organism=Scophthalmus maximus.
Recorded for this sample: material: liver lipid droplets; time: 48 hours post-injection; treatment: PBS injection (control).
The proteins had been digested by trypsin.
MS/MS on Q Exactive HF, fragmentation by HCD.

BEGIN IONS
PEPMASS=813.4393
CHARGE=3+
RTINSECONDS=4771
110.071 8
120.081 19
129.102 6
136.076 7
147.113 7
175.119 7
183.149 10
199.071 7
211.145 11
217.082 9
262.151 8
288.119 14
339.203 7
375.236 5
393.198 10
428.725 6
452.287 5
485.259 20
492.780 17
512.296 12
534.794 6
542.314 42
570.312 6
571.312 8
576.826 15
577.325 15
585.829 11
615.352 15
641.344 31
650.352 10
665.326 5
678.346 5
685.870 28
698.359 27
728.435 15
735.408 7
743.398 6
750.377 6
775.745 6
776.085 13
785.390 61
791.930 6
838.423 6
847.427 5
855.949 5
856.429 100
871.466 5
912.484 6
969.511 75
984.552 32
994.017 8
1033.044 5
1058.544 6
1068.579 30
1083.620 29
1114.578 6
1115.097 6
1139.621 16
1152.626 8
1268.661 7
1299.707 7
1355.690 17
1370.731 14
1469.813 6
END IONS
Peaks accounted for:
175.119 → y1 +R
262.151 → y2 +S
375.236 → y3 +L
512.296 → y4 +H
698.359 → y6 +GE
785.390 → y7 +S
393.198 → y7²⁺
856.429 → y8 +A
969.511 → y9 +L
485.259 → y9²⁺
1068.579 → y10 +V
534.794 → y10²⁺
1139.621 → y11 +A
570.312 → y11²⁺
1268.661 → y12 +E
1355.690 → y13 +S
678.346 → y13²⁺
855.949 → y16²⁺ +QQV
912.484 → y17²⁺ +I
994.017 → y18²⁺ +Y
1114.578 → y20²⁺ +LQ
743.398 → y20³⁺
775.745 → y21³⁺ +P
211.145 → b2 +IP
452.287 → b4 +LQ
615.352 → b5 +Y
728.435 → b6 +I
984.552 → b8 +QQ
1083.620 → b9 +V
1299.707 → b11 +SE
1370.731 → b12 +A
1469.813 → b13 +V
838.423 → y8-H2O
847.427 → y16-NH3²⁺
183.149 → a2
199.071 → internal SE-H2O
217.082 → internal SE
288.119 → internal SEA
339.203 → internal PLQ
110.071 → immonium H
136.076 → immonium Y
776.085 → y21³⁺ 13C
First choice: IPLQYIQQVSEAVLASGEHLSR
Reliability: high, 95%
Mods: none; Elemental formula: C108H176N30O34; Theoretical neutral mass: 2437.2965 Da; Bond coverage: 18 of 21; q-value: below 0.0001; Observed mass: 2437.296 Da